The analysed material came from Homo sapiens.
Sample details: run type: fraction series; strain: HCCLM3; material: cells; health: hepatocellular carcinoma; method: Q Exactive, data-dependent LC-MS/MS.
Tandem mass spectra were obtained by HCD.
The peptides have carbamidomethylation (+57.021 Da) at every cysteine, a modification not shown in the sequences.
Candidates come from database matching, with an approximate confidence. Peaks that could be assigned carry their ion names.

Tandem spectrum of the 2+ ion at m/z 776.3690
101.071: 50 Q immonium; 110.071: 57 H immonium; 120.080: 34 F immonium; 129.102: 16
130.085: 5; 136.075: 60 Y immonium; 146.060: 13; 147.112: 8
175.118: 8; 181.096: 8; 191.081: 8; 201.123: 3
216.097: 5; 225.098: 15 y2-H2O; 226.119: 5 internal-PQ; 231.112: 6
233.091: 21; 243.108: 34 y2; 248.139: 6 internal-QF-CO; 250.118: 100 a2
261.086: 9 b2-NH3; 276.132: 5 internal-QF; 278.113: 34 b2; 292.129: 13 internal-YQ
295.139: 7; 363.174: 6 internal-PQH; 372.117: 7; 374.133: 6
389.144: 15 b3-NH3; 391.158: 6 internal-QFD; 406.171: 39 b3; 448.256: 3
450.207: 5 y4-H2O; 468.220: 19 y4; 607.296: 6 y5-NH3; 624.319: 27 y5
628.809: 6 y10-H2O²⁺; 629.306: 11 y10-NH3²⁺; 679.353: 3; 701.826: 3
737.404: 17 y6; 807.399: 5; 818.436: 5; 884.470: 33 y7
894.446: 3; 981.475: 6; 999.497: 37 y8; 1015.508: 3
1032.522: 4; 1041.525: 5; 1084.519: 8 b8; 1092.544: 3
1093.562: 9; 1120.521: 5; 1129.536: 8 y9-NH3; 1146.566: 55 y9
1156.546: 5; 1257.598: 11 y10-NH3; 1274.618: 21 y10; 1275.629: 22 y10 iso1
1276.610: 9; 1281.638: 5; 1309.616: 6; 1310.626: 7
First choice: NYQFDFLRPQHS 0.99
Mods: none | Elemental formula: C71H98N20O20 | Calculated mass: 1550.7266 Da | Backbone bonds with an ion: 8 of 11 | From protein: Splicing factor 3A subunit 1 (SF3A1, Q15459) | Position in protein: 192-203 | Taxon: Homo sapiens | Measured neutral mass: 1550.723 Da | Order not fixed by the main ion series: N1-Y2, P9-Q10, H11-S12